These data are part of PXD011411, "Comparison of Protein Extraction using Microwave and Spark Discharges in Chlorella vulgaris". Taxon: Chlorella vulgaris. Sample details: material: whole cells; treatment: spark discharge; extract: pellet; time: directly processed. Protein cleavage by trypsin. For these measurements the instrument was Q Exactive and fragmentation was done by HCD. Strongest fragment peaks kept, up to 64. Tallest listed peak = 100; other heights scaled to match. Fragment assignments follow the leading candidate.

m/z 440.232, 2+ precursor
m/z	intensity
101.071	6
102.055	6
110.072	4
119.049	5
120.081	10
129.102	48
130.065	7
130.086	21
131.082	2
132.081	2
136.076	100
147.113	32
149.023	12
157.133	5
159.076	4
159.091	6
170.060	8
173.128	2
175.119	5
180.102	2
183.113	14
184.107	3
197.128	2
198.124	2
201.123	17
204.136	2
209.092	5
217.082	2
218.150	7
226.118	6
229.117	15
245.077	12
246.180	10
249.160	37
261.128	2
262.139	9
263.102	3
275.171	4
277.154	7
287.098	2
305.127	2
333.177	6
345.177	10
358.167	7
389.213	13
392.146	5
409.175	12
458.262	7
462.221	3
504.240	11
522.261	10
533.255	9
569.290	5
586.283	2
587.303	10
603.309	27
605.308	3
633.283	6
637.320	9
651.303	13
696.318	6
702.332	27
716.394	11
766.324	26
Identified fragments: y1 +K 147.113 | y2 +A 218.150 | y3 +G 275.171 | y4 +N 389.213 | y5 +D 504.240 | y6 +V 603.309 | y7 +L 716.394 | b2 +YL 277.154 | y1-H2O 129.102 | y1-NH3 130.086 | y2-NH3 201.123 | y6-NH3 586.283 | a2 249.160 | DNG internal 287.098 | Imm-Y 136.076
Hits:
1. YLVDNGAK - 0.99
Calculated mass: 878.4498 Da
Protein's organism: Chlorella vulgaris
Measured neutral mass: 878.449 Da
Likely also present: LDELM[+15.9949]DK (2+, m/z 440.21): b2 229.117 | y2 262.139 | y3 409.175 | y4 522.261 | y5 651.303 | y6 766.324